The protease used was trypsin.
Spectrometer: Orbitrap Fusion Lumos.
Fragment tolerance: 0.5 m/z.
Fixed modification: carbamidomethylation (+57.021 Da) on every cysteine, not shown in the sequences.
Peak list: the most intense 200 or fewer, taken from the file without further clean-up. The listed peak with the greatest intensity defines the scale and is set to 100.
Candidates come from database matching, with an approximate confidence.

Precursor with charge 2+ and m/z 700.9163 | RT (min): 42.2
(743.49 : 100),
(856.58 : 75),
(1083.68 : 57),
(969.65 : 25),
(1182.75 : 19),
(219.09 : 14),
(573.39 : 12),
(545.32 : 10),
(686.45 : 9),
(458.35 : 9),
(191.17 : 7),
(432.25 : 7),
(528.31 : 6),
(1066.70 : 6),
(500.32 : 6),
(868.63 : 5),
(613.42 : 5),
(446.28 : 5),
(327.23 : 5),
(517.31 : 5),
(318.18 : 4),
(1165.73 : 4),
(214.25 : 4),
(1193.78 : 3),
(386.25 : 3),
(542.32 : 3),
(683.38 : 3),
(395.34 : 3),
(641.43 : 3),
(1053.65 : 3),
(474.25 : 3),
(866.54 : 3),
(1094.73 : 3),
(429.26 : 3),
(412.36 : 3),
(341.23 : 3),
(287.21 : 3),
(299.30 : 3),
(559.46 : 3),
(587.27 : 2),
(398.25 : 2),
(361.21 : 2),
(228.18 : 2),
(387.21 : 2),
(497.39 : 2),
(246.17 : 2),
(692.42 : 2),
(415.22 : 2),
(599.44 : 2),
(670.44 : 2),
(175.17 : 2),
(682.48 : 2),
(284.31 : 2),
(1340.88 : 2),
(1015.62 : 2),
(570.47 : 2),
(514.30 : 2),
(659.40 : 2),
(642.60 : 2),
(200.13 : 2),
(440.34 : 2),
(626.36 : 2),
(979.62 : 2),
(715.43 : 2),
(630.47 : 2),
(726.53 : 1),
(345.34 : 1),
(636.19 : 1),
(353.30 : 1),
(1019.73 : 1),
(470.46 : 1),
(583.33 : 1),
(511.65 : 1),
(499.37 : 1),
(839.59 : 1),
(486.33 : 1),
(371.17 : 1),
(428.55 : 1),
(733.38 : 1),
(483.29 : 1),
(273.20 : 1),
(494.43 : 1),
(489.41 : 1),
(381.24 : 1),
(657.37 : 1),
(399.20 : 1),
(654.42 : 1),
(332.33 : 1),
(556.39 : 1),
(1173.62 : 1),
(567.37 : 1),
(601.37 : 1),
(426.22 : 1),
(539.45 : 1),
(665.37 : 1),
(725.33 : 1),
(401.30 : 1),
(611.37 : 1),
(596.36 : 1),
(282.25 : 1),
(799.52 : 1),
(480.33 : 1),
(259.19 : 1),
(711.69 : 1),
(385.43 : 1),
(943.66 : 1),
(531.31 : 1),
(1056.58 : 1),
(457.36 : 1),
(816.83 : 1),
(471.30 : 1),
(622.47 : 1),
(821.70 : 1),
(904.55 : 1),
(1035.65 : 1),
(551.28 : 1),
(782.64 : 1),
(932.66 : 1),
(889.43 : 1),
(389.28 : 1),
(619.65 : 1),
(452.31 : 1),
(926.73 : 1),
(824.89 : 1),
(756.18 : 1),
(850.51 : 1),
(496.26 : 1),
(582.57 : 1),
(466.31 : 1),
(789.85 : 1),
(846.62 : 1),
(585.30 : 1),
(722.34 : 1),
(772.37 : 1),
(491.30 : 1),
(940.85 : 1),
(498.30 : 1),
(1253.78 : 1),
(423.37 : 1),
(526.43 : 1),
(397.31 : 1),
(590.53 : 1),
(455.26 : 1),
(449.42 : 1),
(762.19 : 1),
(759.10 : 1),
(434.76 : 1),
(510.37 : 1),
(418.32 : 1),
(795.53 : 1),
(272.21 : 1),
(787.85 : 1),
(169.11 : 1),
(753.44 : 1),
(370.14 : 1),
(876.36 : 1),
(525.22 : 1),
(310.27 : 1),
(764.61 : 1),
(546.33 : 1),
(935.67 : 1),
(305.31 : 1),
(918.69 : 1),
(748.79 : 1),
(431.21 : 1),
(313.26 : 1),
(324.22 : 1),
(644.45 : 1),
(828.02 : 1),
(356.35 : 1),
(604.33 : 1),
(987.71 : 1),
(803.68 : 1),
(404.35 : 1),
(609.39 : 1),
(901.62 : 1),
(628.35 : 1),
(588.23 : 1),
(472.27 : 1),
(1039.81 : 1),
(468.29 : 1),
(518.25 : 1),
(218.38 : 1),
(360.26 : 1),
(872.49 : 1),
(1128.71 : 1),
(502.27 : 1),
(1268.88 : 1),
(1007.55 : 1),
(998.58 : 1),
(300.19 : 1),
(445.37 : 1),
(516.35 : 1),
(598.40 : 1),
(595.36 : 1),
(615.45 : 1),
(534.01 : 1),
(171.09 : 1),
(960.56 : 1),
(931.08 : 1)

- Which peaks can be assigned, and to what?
  y2 +AR 246.17
y4 +LV 458.35
y5 +D 573.39
y6 +I 686.45
y7 +G 743.49
y8 +L 856.58
y9 +L 969.65
y10 +N 1083.68
y10^2 542.32
y11 +V 1182.75
b2 +AF 219.09
b3 +V 318.18
b4 +N 432.25
b5 +L 545.32
y2-H2O 228.18
y3-H2O 327.23
y10-NH3 1066.70
y11-NH3 1165.73
b4-NH3 415.22
b5-NH3 528.31
b6-NH3 641.43
a2 191.17
a5 517.31
b5 iso1 546.33
b6-NH3 iso1 642.60

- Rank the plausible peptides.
  AFVNLLGIDLVAR
Chance of being right: 99%